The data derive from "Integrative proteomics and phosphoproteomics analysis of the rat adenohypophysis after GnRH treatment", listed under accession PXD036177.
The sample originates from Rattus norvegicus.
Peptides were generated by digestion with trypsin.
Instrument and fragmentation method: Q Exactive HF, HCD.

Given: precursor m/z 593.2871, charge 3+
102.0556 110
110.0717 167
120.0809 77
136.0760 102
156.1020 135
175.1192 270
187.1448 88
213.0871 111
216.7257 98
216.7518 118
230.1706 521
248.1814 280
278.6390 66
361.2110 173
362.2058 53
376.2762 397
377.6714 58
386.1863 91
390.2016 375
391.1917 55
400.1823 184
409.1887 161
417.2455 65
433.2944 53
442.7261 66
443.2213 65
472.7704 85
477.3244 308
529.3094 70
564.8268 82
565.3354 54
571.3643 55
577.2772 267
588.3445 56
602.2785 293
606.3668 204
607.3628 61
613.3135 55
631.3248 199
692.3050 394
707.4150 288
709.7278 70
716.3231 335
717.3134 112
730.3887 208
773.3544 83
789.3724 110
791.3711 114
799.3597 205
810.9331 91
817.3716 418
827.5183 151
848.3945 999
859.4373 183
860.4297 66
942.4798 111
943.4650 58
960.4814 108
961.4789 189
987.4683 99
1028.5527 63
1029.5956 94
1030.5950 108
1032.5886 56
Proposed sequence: (tmt)-C(cam)PDNTLGVDC(cam)IER
Confidence in the match: 99%
Could also be: none in contention
Modified residues: a TMT 6/10/11-plex tag on the N-terminus, carbamidomethylation on C1 and carbamidomethylation on C10 | Elemental formula: C69[13C]4H121N20[15N]O26S2 | Calculated mass: 1776.8338 Da | Matched intensity: 48% | Bond coverage: 10 of 12 | Order not fixed by the main ion series: P2-D3, I11-E12
Annotated peaks: imm E 102.0556 | y1 175.1192 | internal PD 213.0871 | tag ion 230.1706 | a1 362.2058 | b1 390.2016 | y3 417.2455 | y4 577.2772 | b3 602.2785 | y5 692.3050 | b4 716.3231 | y6-18 773.3544 | a5 789.3724 | y6 791.3711 | b5-18 799.3597 | b5 817.3716 | y7 848.3945 | y8-18 943.4650 | y8 961.4789
Apparently also in the isolation window: (tmt)-NEGTVETLTETK(tmt) (3+, m/z 594.00): y1 376.2762 | y2 477.3244 | y3 606.3668 | b4 631.3248 | y4 707.4150 | b6 859.4373 | b7 960.4814